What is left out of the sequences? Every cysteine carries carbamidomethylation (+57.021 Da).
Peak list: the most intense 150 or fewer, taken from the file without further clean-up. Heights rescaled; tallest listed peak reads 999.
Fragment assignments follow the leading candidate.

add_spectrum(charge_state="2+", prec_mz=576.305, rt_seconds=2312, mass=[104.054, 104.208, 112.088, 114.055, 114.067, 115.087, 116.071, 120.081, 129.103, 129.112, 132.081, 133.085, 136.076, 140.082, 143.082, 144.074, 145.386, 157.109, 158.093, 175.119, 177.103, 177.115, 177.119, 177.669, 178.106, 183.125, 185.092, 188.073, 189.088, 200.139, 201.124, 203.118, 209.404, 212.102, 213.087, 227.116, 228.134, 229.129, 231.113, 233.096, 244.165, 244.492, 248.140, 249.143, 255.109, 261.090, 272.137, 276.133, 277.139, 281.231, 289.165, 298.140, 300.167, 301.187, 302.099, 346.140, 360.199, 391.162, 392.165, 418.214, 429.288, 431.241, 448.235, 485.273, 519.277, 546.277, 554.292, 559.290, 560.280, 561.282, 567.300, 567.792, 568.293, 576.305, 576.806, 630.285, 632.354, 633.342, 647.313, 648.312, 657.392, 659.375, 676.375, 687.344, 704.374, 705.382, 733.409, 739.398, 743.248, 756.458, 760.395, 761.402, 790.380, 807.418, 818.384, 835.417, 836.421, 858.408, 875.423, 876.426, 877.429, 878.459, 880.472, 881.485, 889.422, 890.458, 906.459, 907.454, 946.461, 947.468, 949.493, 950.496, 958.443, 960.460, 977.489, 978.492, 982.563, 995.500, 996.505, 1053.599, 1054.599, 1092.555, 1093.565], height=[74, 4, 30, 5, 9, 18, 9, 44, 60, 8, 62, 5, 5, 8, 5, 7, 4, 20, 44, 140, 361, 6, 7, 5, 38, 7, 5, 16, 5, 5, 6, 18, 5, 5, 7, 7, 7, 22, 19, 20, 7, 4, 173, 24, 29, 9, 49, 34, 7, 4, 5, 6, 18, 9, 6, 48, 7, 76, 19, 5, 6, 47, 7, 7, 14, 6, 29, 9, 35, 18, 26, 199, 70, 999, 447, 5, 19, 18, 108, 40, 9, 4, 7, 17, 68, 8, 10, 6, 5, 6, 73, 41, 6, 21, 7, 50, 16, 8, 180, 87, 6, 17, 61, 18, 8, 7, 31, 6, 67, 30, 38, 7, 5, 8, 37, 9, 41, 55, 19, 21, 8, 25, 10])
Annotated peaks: 576.305 (precursor^2); 576.806 (precursor^2+i); 567.792 (precursor-NH3^2); 175.119 (y1); 104.054 (immonium M); 568.293 (precursor-NH3^2+i); 704.374 (b6); 880.472 (y8); 995.500 (y9); 835.417 (b7); 272.137 (b2); 120.081 (immonium F); 158.093 (y1-NH3); 949.493 (a9); 977.489 (b9); 906.459 (b8); 112.088 (immonium R-NH3); 255.109 (b2-NH3); 567.300 (precursor-H2O^2); 229.129 (y2-NH3); 807.418 (a7); 157.109 (y1-H2O); 632.354 (y6); 996.505 (y9+i); 633.342 (b5); 300.167 (y3-NH3); 687.344 (b6-NH3); 878.459 (a8); 836.421 (b7+i); 519.277 (y5); 733.409 (y7); 978.492 (b9+i); 889.422 (b8-NH3); 960.460 (b9-NH3); 705.382 (b6+i); 129.112 (a1); 950.496 (a9+i); 818.384 (b7-NH3); 448.235 (y4); 907.454 (b8+i); 418.214 (b7^2)
Candidates:
- RDFTLAMAAR (0.99)
Mods: none | Molecular formula: C49H82N16O14S | Calculated mass: 1150.5917 Da | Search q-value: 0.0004 | Precursor neutral mass: 1150.595 Da | Termini: one end was not made by the enzyme | Order taken from the database: none

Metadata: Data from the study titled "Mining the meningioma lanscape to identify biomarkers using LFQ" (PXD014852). The sample was prepared from Homo sapiens. Sample conditions: material: brain tumor tissue; clinical group: meningioma. Peptides were generated by digestion with trypsin. The spectra come from Q Exactive, and fragmentation was by HCD.